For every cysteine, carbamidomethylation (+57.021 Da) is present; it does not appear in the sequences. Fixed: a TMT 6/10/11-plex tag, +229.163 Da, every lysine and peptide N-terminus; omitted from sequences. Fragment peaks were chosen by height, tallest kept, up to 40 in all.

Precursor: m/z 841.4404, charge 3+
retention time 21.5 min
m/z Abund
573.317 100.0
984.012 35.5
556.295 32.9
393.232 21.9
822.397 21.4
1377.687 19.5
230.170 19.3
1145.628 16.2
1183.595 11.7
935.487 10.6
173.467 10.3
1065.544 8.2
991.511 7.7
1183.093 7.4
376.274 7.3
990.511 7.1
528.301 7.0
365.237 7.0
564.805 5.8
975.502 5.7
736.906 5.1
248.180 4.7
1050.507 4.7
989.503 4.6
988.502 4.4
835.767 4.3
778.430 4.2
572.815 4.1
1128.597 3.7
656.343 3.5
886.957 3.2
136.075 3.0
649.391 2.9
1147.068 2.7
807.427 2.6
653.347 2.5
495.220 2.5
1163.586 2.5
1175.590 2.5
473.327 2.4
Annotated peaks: immonium Y = 136.075 | whole tag = 230.170 | a1 = 365.237 | y1 = 376.274 | b1 = 393.232 | internal PPGNE = 495.220 | a2 = 528.301 | b2 = 556.295 | y7-NH3^2 = 564.805 | y7^2 = 573.317 | y3 = 649.391 | b3 = 653.347 | y15^3 = 656.343 | y10^2 = 736.906 | y4 = 778.430 | b5 = 807.427 | precursor-NH3^3 = 835.767 | y13^2 = 886.957 | y14^2 = 935.487 | y15-NH3^2 = 975.502 | y15^2 = 984.012 | b7 = 1050.507 | y16^2 = 1065.544 | y7-NH3 = 1128.597 | y7 = 1145.628 | b8 = 1163.586 | b10 = 1377.687
Ranked matches:
1. YYPPGNELVDPNRECIK - 0.99
Elemental formula: C107[13C]8H178N26[15N]2O33S; Precursor error: -1.9 ppm; Matched intensity: 79%; Bonds covered: 11 of 16; Taxon: Chaetomium thermophilum; Precursor neutral mass: 2521.299 Da; Residues the ladder does not order: N6-E7, V9-D10, P11-R13, C15-I16

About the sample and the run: The sample is from Thermochaetoides thermophila. Sample conditions: strain: CGMCC 3.17990; material: mycelium; medium: CCM medium; time: 3 days growth; temperature: 30, 50 and 55 °C mixed in one TMT set; fraction: 18. Digest: trypsin. Instrument: Q Exactive Plus; fragmentation: HCD.